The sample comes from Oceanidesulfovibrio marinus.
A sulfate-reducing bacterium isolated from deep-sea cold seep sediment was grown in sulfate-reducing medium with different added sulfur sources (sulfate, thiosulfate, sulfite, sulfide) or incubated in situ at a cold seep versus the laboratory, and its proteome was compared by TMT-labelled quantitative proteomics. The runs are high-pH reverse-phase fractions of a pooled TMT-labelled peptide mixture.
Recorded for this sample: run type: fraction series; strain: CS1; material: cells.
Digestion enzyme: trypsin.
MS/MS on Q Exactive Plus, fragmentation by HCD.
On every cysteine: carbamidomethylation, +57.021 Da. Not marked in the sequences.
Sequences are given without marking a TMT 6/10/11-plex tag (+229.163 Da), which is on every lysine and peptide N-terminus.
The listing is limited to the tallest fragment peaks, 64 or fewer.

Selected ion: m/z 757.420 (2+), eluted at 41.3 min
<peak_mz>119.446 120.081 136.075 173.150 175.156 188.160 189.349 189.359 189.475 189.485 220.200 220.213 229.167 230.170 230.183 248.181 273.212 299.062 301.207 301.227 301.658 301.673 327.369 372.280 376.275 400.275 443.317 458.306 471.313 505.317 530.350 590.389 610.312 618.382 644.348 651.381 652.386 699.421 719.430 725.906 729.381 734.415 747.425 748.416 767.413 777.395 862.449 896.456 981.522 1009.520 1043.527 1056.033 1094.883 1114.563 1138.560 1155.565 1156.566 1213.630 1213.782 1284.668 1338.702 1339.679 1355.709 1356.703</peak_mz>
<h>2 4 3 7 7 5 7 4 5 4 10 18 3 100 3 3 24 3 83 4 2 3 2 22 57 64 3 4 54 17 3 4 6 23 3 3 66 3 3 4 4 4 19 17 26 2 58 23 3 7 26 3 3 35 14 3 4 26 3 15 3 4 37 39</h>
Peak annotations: 376.275 is y1 +K, 505.317 is y2 +E, 652.386 is y3 +F, 767.413 is y4 +D, 896.456 is y5 +E, 1043.527 is y6 +F, 1114.563 is y7 +A, 1213.630 is y8 +V, 301.207 is b1 +A, 400.275 is b2 +V, 471.313 is b3 +A, 618.382 is b4 +F, 747.425 is b5 +E, 862.449 is b6 +D, 1009.520 is b7 +F, 1138.560 is b8 +E, 273.212 is a1, 372.280 is a2, 443.317 is a3, 590.389 is a4, 719.430 is a5, 981.522 is a7, 748.416 is parent-H2O++, 120.081 is immonium F, 230.170 is tag ion
Best match: AVAFEDFEK, 0.99
Monoisotopic mass: 1512.8230 Da
Share of listed intensity explained: 76%
Source protein: Endonuclease MutS2 (mutS2, A0A6P1ZJC9)